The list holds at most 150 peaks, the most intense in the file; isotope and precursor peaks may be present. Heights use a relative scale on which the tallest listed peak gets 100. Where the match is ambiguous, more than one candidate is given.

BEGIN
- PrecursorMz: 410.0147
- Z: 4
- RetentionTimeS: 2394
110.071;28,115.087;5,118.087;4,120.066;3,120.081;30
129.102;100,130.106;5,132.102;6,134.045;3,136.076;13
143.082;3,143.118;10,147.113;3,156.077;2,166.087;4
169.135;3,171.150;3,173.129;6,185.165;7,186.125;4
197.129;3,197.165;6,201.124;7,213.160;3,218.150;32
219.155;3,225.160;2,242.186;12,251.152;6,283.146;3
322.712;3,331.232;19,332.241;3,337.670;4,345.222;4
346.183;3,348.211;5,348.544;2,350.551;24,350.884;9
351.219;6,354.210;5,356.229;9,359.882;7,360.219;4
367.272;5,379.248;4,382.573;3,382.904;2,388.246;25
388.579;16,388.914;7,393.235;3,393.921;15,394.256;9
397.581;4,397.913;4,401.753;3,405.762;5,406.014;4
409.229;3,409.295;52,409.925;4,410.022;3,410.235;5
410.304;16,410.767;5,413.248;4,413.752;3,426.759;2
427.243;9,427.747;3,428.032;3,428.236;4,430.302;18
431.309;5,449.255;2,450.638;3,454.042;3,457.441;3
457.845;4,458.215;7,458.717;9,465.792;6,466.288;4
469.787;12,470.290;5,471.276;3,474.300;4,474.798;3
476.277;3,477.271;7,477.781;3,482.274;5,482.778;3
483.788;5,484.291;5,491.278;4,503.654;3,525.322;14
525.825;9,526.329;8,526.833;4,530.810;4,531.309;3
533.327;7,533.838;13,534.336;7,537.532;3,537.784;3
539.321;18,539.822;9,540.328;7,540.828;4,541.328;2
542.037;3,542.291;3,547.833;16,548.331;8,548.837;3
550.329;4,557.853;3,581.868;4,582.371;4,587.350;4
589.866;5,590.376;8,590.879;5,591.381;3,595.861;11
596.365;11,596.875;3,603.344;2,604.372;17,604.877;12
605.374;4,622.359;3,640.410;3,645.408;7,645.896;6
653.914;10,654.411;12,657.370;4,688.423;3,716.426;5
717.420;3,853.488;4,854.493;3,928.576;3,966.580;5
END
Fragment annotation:
218.150,y(2)
331.232,y(3)
430.302,y(4)
382.573,y(10) 3+
503.654,y(13) 3+
242.186,b(2)
379.248,b(3)
474.300,b(8) 2+
547.833,b(9) 2+
604.372,b(10) 2+
653.914,b(11) 2+
201.124,y(2)-NH3
225.160,b(2)-NH3
465.792,b(8)-NH3 2+
539.321,b(9)-NH3 2+
595.861,b(10)-NH3 2+
645.408,b(11)-NH3 2+
405.762,precursor-NH3 4+
110.071,imm(H)
120.081,imm(F)
219.155,y(2) isotope
382.904,y(10) 3+ isotope
406.014,precursor-NH3 4+ isotope
431.309,y(4) isotope
474.798,b(8) 2+ isotope
539.822,b(9)-NH3 2+ isotope
540.328,b(9)-NH3 2+ 2nd isotope
540.828,b(9)-NH3 2+ 3rd isotope
548.331,b(9) 2+ isotope
548.837,b(9) 2+ 2nd isotope
596.365,b(10)-NH3 2+ isotope
604.877,b(10) 2+ isotope
605.374,b(10) 2+ 2nd isotope
654.411,b(11) 2+ isotope
Best hit: KLHLKRGNFLVLKA
Chance of being right: 99%
Modified residues: none
Mass error: -0.2 ppm
Share of listed intensity explained: 31%
Cleavages seen: 9 of 13
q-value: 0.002
From protein: Zinc phosphodiesterase ELAC protein 2 (ELAC2, Q9BQ52)
Protein positions: 246-259

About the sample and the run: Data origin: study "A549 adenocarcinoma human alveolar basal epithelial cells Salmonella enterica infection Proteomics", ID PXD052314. The study covers Escherichia coli and Homo sapiens. Sample conditions: strain: A549; material: cells. These peptides were analyzed without prior protease digestion. Fragmentation: HCD; instrument: Orbitrap Exploris 480.